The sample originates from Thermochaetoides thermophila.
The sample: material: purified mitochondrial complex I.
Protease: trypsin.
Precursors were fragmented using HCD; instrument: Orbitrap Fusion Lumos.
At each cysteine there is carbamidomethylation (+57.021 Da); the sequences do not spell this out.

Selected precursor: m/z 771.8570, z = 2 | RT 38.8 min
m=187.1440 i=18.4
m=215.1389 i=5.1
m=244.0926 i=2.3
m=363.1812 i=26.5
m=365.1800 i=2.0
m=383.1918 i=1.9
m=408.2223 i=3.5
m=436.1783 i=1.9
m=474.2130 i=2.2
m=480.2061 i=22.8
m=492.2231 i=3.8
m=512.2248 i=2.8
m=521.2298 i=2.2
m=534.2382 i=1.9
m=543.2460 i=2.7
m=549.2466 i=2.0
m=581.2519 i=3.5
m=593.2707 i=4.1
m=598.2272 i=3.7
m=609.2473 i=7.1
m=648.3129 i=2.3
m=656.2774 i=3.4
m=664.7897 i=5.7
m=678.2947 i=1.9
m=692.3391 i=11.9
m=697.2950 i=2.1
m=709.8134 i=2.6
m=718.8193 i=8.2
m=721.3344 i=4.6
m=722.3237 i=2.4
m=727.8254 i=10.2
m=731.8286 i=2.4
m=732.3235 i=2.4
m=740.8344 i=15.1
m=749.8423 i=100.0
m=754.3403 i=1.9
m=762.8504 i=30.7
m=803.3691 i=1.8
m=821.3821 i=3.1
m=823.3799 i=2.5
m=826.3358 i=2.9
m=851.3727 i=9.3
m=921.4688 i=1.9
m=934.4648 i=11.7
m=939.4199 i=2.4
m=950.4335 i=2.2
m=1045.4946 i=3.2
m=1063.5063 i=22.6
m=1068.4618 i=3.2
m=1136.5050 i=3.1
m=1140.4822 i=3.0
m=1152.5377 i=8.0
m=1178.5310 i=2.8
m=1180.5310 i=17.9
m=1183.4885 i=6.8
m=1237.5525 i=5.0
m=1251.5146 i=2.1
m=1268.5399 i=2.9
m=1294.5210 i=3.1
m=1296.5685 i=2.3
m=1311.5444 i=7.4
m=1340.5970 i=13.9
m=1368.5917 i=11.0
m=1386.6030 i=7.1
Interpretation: no reliable match
Measured neutral mass: 1541.699 Da